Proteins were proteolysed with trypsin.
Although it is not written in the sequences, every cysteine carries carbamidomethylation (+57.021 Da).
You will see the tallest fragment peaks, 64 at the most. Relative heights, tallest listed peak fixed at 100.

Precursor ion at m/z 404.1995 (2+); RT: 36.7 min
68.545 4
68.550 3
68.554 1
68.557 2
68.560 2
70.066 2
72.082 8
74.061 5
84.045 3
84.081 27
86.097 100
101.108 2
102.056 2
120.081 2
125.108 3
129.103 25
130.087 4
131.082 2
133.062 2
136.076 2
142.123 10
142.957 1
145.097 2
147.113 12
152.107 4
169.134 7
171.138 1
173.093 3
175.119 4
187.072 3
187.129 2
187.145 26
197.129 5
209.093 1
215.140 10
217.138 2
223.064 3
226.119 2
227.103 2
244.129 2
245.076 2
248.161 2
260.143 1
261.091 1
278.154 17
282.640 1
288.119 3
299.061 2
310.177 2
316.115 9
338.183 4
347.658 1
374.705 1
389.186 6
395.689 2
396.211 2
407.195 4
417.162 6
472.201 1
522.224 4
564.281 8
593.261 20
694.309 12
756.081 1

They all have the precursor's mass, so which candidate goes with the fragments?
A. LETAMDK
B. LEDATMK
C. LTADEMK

Answer: C

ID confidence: near certain, 99%
Fragment matches:
ion	m/z
y1+ +K	147.113
y2+ +M	278.154
y3+ +E	407.195
y4+ +D	522.224
y5+ +A	593.261
y6+ +T	694.309
y6++	347.658
b2+ +LT	215.140
y1-H2O+	129.103
y1-NH3+	130.087
y2-H2O+	260.143
y3-H2O+	389.186
b2-H2O+	197.129
a2+	187.145
precursor-NH3++	395.689
int TA-CO	145.097
int TA	173.093
int AD	187.072
int DE	245.076
int EM	261.091
int TAD	288.119
int ADE	316.115
int TADE	417.162
Imm-T	74.061
Imm-E-H2O	84.045
Imm-K-NH3	84.081
Imm-L/I	86.097
Imm-K	101.108
Imm-E	102.056